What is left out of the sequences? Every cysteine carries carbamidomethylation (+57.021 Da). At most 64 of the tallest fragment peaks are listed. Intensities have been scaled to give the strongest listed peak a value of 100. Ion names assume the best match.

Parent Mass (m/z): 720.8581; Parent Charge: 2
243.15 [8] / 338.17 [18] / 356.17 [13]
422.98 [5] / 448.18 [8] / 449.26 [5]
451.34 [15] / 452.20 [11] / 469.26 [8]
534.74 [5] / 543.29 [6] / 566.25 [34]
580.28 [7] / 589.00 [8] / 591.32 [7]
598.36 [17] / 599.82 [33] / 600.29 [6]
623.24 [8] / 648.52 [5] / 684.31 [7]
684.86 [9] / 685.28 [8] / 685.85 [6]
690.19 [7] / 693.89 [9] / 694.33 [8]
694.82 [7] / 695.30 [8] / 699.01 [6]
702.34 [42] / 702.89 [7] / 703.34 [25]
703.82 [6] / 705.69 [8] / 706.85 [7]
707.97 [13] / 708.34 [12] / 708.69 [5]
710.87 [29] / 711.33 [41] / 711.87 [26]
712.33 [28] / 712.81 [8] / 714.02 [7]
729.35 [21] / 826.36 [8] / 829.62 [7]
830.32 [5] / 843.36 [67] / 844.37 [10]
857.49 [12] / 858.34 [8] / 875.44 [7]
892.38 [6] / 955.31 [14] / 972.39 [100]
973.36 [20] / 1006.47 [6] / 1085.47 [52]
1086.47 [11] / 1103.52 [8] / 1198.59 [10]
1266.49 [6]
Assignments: 243.15 (b2), 338.17 (y2 or b3-18), 356.17 (b3), 451.34 (b4-18), 452.20 (y3), 469.26 (b4), 543.29 (y8^2+), 566.25 (y4), 580.28 (b5-18), 598.36 (b5), 599.82 (y9^2+), 684.31 (a6), 694.33 (b6-18), 695.30 (b6-17), 729.35 (y5), 826.36 (y6-17), 843.36 (y6), 844.37 (y6 isotope), 857.49 (b7-18), 875.44 (b7), 955.31 (y7-17), 972.39 (y7), 973.36 (y7 isotope), 1085.47 (y8), 1103.52 (b9), 1198.59 (y9), 1266.49 (b10)
Top hit: ELLLENYNNYR - secure
Modifications: none
Molecular formula: C64H97N17O21
Error: -2.0 ppm
Bond coverage: 9 of 10
Order not fixed by the main ion series: E1-L2

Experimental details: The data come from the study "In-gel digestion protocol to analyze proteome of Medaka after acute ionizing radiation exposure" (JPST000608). Digestion was done with trypsin. Low-resolution MS/MS; allow 0.5 m/z on fragment masses.